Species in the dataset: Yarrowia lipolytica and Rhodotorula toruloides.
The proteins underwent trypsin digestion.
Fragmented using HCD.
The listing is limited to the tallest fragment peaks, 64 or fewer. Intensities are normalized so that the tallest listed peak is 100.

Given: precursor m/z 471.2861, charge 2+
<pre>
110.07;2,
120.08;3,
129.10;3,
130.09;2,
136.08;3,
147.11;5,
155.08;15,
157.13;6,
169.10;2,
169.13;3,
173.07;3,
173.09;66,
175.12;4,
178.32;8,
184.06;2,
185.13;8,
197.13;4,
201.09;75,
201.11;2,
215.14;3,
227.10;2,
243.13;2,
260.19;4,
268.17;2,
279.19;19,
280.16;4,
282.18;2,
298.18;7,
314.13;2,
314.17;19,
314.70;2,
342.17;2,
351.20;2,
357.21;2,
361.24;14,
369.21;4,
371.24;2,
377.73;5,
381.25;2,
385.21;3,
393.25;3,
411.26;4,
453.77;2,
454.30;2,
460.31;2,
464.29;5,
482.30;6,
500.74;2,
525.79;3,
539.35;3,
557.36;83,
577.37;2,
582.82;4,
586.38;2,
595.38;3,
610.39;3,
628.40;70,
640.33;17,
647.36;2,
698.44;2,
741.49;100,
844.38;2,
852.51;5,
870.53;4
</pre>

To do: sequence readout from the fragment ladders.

The precursor m/z of 471.2861 at charge 2+ translates to a neutral mass of 940.558 Da.

From the C-terminus, the y series, with water plus one proton (19.018) as its origin:
y1 147.11: +128.09 = K
y2 260.19: +113.08 = L/I
y3 361.24: +101.05 = T
y4 460.31: +99.07 = V
y5 557.36: +97.05 = P
y6 628.40: +71.04 = A
y7 741.49: +113.09 = L/I
y8 870.53: +129.04 = E
Whole peptide (MH+) minus the last y ion: 71.03 = A

The b series is read from the N-terminus and starts from a proton (1.007):
b2 201.09: +200.08 = a gap, perhaps A + E
b3 314.17: +113.08 = L/I
b4 385.21: +71.04 = A

The matched peptide is AEIAPVTLK, calculated mass 940.559 Da. Telling L from I takes more than these masses.

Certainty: 99%
What each peak is:
129.10 → y1-18
130.09 → y1-17
147.11 → y1
157.13 → int. IA-28
169.10 → int. AP
169.13 → int. PV-28
173.09 → a2
185.13 → int. IA
197.13 → int. PV
201.09 → b2
215.14 → int. TL
243.13 → int. EI
260.19 → y2
268.17 → int. APV
279.19 → y5^2
280.16 → int. PVT-18
282.18 → int. IAP
298.18 → int. PVT
314.17 → b3
314.70 → y6^2
357.21 → a4
361.24 → y3
369.21 → int. APVT
371.24 → y7^2
381.25 → int. IAPV
385.21 → b4
411.26 → int. PVTL
460.31 → y4
539.35 → y5-18
557.36 → y5
610.39 → y6-18
628.40 → y6
741.49 → y7
852.51 → y8-18
870.53 → y8